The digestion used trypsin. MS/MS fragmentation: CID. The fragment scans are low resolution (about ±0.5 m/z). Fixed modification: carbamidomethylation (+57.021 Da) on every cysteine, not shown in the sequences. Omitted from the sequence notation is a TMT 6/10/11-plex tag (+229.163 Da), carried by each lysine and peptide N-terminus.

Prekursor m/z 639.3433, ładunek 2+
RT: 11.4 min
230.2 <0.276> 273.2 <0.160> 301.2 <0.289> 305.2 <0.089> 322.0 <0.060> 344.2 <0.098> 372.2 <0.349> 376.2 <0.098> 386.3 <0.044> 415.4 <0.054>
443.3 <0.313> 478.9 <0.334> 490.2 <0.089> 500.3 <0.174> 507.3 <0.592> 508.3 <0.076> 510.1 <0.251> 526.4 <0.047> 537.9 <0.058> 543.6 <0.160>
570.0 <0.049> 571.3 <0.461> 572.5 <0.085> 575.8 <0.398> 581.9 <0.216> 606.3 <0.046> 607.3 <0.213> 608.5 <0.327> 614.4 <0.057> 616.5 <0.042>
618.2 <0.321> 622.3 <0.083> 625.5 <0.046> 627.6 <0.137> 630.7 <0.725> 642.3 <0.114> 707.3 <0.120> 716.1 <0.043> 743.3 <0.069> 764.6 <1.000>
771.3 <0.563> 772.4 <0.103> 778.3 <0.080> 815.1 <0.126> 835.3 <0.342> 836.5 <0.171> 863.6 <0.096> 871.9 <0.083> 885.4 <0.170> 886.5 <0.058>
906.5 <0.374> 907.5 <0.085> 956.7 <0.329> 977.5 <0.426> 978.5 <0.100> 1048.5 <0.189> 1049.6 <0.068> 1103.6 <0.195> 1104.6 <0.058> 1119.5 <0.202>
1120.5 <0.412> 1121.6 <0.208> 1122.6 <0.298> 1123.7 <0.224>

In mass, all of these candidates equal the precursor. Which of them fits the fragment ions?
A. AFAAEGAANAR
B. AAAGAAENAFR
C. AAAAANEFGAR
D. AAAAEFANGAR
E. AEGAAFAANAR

B
Number of matched b and y ions: 5 for A, 17 for B, 8 for C, 8 for D and 3 for E.

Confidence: 0.99
Assignments: 273.2 (a1+) | 301.2 (b1+) | 305.2 (y2-NH3+) | 344.2 (a2+) | 372.2 (b2+) | 376.2 (y3-NH3+) | 415.4 (a3+) | 443.3 (b3+) | 490.2 (y4-NH3+) | 500.3 (b4+) | 507.3 (y4+) | 508.3 (y4+ isotope) | 571.3 (b5+) | 572.5 (b5+ isotope) | 614.4 (a6+) | 630.7 (p-H2O++) | 642.3 (b6+) | 707.3 (y6+) | 771.3 (b7+) | 772.4 (b7+ isotope) | 778.3 (y7+) | 835.3 (y8+) | 836.5 (y8+ isotope) | 885.4 (b8+) | 886.5 (b8+ isotope) | 906.5 (y9+) | 907.5 (y9+ isotope) | 977.5 (y10+) | 978.5 (y10+ isotope) | 1103.6 (b10+) | 1104.6 (b10+ isotope)